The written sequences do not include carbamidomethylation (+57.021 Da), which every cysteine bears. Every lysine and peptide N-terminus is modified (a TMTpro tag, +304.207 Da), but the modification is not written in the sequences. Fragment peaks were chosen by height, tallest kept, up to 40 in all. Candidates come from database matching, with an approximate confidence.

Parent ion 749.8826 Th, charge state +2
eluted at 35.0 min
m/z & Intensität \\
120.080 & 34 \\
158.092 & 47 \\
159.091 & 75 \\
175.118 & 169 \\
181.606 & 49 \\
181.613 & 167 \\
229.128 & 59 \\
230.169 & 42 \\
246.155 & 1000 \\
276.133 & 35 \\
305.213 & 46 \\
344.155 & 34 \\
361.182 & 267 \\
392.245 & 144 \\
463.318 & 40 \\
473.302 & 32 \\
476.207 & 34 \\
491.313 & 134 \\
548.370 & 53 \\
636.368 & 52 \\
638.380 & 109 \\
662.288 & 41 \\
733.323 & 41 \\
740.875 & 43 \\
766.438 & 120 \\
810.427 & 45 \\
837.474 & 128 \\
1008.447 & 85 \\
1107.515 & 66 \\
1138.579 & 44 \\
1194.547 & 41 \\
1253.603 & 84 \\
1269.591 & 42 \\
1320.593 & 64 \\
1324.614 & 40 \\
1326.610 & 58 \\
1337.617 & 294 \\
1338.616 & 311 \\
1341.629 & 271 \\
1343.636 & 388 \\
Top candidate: SVFQAWDDAR, probability 99%
Modifications: only the fixed ones
Formula: C61[13C]7H100N16[15N]2O20
Precursor mass error: -2.0 ppm
Explained intensity: 60%
From protein: ATP-dependent RNA helicase A (DHX9, Q08211)
Position in protein: 920-929
Neutral mass: 1497.751 Da
Peptide ends: one end was not made by the enzyme
Stretches of unproven order: none
Assignments: Imm-F (120.080), y1-NH3 (158.092), Imm-W (159.091), y1 (175.118), y2-NH3 (229.128), y2 (246.155), internal FQ (276.133), tag ion (305.213), y3-NH3 (344.155), y3 (361.182), b1 (392.245), a2 (463.318), b2-H2O (473.302), y4 (476.207), b2 (491.313), b3 (638.380), y5 (662.288), y6 (733.323), precursor-H2O 2+ (740.875), b4 (766.438), b5 (837.474), y8 (1008.447), y9 (1107.515), b7 (1138.579), b8 (1253.603)

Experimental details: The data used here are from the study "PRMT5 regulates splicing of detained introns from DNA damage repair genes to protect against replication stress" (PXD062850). The sample under study is from Homo sapiens. Urea lysis, reduction and alkylation, chloroform-methanol precipitation, LysC/trypsin digestion, TMT labelling, basic pH reversed-phase fractionation (96 concatenated to 24, 12 analysed), LC-MS/MS on Orbitrap Eclipse. The sample: material: Merkel cell carcinoma cells. The digesting enzyme was trypsin. The peptide ions were fragmented by HCD; the mass spectrometer was Orbitrap Eclipse.